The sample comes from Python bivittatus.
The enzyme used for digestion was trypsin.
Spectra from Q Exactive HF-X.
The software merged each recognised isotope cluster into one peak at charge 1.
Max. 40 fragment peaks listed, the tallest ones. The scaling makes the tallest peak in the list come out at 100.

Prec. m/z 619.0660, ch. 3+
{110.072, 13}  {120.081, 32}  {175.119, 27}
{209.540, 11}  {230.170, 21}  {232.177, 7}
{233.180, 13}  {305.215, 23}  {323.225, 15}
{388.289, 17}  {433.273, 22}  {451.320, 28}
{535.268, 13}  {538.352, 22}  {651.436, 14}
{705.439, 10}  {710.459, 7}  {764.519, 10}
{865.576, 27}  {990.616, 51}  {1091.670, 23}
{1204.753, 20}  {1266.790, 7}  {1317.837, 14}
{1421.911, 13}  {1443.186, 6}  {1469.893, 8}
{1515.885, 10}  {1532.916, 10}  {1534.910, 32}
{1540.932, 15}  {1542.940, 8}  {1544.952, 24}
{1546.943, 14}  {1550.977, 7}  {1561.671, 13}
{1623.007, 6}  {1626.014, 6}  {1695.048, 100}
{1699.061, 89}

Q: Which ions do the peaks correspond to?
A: 990.616 is y6; 451.320 is y1; 865.576 is b2; 305.215 is cleaved tag; 1091.670 is b4; 538.352 is y2; 433.273 is b1; 1204.753 is b5; 651.436 is y3; 1317.837 is b6; 764.519 is y4

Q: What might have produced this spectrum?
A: [TMTpro]-QK[TMTpro]PELLSK[TMTpro] - confident, 99%

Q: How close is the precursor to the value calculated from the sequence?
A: The calculated value is m/z 619.0659, and the resulting error is +0.1 ppm.

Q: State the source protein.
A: FACT complex subunit (SUPT16H, A0A9F2QWY4), residues 336 to 343.

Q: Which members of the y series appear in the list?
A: y1, y2, y3, y4 and y6.